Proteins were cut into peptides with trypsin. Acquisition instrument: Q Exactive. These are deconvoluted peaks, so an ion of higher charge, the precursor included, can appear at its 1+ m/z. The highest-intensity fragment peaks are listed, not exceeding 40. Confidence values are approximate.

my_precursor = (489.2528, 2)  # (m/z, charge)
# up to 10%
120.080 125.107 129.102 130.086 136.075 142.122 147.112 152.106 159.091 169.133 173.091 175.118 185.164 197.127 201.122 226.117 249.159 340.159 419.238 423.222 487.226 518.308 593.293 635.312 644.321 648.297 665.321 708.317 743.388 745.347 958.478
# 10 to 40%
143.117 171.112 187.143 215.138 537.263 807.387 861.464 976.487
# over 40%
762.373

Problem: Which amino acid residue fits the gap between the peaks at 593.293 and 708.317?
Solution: Peak-to-peak difference 115.024; matches aspartate (D), residue mass 115.027.

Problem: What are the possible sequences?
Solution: AVVDDLM[Oxidation]AK, probability 0.99

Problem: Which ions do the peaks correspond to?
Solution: 129.102 -> y1-H2O; 130.086 -> y1-NH3; 143.117 -> a2; 147.112 -> y1; 171.112 -> b2; 201.122 -> y2-NH3; 593.293 -> y5; 644.321 -> y6-CH4SO; 708.317 -> y6; 743.388 -> y7-CH4SO; 807.387 -> y7

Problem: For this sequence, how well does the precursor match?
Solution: m/z (calc) = 489.2522; error = +1.1 ppm.

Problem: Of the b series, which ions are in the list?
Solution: b2.

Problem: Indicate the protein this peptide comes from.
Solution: Pectin acetylesterase 7 (PAE7, Q940J8), residues 149 to 157 (shared; other genes: 2).

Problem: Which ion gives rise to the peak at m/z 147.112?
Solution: The peak at m/z 147.112 belongs to y1, i.e. the last residue (K), charge 1+.